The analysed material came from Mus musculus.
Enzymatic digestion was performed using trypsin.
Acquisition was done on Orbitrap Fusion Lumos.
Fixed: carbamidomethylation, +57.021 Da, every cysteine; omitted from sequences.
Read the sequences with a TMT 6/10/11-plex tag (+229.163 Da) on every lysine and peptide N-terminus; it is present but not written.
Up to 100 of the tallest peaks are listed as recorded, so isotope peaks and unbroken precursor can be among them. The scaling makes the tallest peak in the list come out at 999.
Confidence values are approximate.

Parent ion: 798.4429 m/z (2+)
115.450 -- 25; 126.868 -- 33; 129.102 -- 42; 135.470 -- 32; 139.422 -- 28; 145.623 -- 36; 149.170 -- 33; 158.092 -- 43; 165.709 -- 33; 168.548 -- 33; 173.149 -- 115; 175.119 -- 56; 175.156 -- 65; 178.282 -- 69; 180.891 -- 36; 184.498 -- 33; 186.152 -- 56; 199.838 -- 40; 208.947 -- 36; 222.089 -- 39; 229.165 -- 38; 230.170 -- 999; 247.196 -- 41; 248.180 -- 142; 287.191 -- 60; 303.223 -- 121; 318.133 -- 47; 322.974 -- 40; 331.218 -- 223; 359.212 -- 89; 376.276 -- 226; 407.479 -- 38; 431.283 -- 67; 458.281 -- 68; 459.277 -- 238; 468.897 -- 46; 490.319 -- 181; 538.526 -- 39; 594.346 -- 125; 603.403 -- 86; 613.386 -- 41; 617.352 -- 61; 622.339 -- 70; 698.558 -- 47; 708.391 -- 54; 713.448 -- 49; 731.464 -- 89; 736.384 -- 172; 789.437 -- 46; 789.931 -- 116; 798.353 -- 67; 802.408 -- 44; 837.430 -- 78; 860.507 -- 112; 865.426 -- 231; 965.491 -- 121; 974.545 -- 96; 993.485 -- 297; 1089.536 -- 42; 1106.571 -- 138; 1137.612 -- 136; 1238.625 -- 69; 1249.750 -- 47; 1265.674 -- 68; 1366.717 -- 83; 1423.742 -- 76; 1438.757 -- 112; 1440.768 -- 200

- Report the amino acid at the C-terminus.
  Lysine (K)

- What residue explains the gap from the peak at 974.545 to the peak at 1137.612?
  The gap equals 163.067 and corresponds to tyrosine (Y), which has a residue mass of 163.063.

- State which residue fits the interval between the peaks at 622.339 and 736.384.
  The peaks are 114.045 apart, matching asparagine (N) with residue mass 114.043.

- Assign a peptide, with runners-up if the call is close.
  TQYNEQINK 0.99

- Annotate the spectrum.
  230.170 [intact tag] | 303.223 [a1] | 331.218 [b1] | 376.276 [y1] | 431.283 [a2] | 459.277 [b2] | 490.319 [y2] | 594.346 [a3] | 603.403 [y3] | 622.339 [b3] | 708.391 [a4] | 713.448 [y4-H2O] | 731.464 [y4] | 736.384 [b4] | 789.437 [parent-H2O^2] | 789.931 [parent-NH3^2] | 837.430 [a5] | 860.507 [y5] | 865.426 [b5] | 965.491 [a6] | 974.545 [y6] | 993.485 [b6] | 1089.536 [b7-NH3] | 1106.571 [b7] | 1137.612 [y7] | 1265.674 [y8]

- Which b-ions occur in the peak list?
  b1, b2, b3, b4, b5, b6 and b7.

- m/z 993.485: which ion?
  m/z 993.485 is due to b6, that is, the first 6 residues (TQYNEQ), charge 1+.

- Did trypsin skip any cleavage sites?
  No missed cleavages.

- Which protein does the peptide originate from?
  E3 ubiquitin-protein ligase DZIP3 (Dzip3, Q7TPV2), residues 930 to 938.